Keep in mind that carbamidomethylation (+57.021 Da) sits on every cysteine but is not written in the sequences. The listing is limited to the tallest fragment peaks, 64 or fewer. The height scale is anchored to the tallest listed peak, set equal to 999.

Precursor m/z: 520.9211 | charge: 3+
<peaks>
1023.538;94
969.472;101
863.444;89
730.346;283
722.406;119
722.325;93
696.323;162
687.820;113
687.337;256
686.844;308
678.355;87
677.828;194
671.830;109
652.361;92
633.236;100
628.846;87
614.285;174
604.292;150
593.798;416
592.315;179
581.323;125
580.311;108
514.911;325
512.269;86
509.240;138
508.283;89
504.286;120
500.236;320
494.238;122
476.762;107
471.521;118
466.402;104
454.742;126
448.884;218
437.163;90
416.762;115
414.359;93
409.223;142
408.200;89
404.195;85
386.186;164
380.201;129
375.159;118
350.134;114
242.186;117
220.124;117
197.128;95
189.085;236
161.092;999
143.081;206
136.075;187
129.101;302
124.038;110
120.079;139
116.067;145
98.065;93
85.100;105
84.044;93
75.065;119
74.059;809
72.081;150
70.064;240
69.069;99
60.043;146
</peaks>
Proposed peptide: TSGEYLVHNGVHTF, 30%
Precursor neutral mass: 1559.741 Da
Assigned peaks:
<peaks>
1023.538;94 (y(9))
969.472;101 (none)
863.444;89 (none)
730.346;283 (y(13)(2+))
722.406;119 (none)
722.325;93 (none)
696.323;162 (none)
687.820;113 (none)
687.337;256 (none)
686.844;308 (y(12)(2+))
678.355;87 (none)
677.828;194 (y(12)-H2O(2+))
671.830;109 (none)
652.361;92 (none)
633.236;100 (none)
628.846;87 (none)
614.285;174 (none)
604.292;150 (none)
593.798;416 (y(10)(2+))
592.315;179 (none)
581.323;125 (none)
580.311;108 (none)
514.911;325 (prec-H2O(3+))
512.269;86 (y(9)(2+))
509.240;138 (none)
508.283;89 (none)
504.286;120 (none)
500.236;320 (none)
494.238;122 (none)
476.762;107 (none)
471.521;118 (none)
466.402;104 (none)
454.742;126 (none)
448.884;218 (none)
437.163;90 (int. SGEY)
416.762;115 (none)
414.359;93 (none)
409.223;142 (none)
408.200;89 (int. VHNG)
404.195;85 (y(3))
386.186;164 (y(3)-H2O)
380.201;129 (none)
375.159;118 (b(4))
350.134;114 (int. GEY)
242.186;117 (none)
220.124;117 (none)
197.128;95 (none)
189.085;236 (b(2))
161.092;999 (a(2))
143.081;206 (none)
136.075;187 (immonium Y)
129.101;302 (none)
124.038;110 (none)
120.079;139 (immonium F)
116.067;145 (none)
98.065;93 (none)
85.100;105 (none)
84.044;93 (immonium E-H2O)
75.065;119 (none)
74.059;809 (a(1))
72.081;150 (immonium V)
70.064;240 (none)
69.069;99 (none)
60.043;146 (none)
</peaks>

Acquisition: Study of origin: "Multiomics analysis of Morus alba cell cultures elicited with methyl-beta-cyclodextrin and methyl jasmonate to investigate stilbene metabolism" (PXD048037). Sampled organism(s): Morus alba. Recorded for this sample: material: suspension culture cells; extract: total protein, phenol extraction, tryptic digest; treatment: control (unelicited); time: 72 h. Protein digestion was performed with trypsin. The spectra come from 6550 iFunnel Q-TOF LC/MS, and fragmentation was by CID.